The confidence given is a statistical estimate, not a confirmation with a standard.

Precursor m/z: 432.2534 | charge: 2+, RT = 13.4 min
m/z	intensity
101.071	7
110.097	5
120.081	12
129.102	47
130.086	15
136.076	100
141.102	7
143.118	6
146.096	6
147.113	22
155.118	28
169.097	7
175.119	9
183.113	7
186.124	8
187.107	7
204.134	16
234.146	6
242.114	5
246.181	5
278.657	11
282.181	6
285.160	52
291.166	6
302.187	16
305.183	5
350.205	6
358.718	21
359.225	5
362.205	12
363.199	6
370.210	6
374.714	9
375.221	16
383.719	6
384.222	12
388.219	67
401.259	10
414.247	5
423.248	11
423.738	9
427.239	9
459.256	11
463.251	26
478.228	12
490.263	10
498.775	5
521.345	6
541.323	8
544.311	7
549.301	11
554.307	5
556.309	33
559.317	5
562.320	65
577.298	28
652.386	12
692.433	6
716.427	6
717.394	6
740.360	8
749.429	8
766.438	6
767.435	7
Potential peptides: unidentified

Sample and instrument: The material is from Akkermansia muciniphila ATCC BAA-835. The sample: strain: MucT (ATCC BAA-835); material: cells; medium: basal medium; treatment: vehicle control; time: 21 h. The digestion used trypsin. The fragmentation method was HCD, and the measurements were made on Orbitrap Exploris 480.